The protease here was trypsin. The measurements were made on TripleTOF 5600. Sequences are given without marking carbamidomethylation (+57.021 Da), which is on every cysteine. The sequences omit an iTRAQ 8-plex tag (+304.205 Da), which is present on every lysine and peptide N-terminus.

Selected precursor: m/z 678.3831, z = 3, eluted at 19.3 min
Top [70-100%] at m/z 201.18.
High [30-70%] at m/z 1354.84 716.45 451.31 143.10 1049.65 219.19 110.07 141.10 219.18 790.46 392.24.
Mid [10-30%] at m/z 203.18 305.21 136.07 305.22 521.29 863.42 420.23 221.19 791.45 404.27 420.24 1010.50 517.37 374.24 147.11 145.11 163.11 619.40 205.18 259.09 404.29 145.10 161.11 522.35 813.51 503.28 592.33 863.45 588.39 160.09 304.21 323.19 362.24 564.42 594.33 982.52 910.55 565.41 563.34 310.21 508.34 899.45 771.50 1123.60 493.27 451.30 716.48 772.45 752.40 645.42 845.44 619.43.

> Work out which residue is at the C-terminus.
It is lysine (K).

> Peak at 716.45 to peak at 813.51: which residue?
It works out to 97.06, which fits proline (P) (residue mass 97.05).

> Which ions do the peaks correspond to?
451.31 → y1
522.35 → y2
619.40 → y3
310.21 → y3++
716.45 → y4
813.51 → y5
420.24 → b1
521.29 → b2
863.45 → b6
1010.50 → b7
1123.60 → b8
503.28 → b2-H2O
845.44 → b6-H2O
392.24 → a1
982.52 → a7

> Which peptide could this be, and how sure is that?
1) DTPSTGFLPPPPAK: 99%

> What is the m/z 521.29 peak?
m/z 521.29 is assigned as b2, that is, the first 2 residues (DT), charge 1+.

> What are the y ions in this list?
y1, y2, y3, y4 and y5.

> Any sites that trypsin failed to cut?
Count: 0.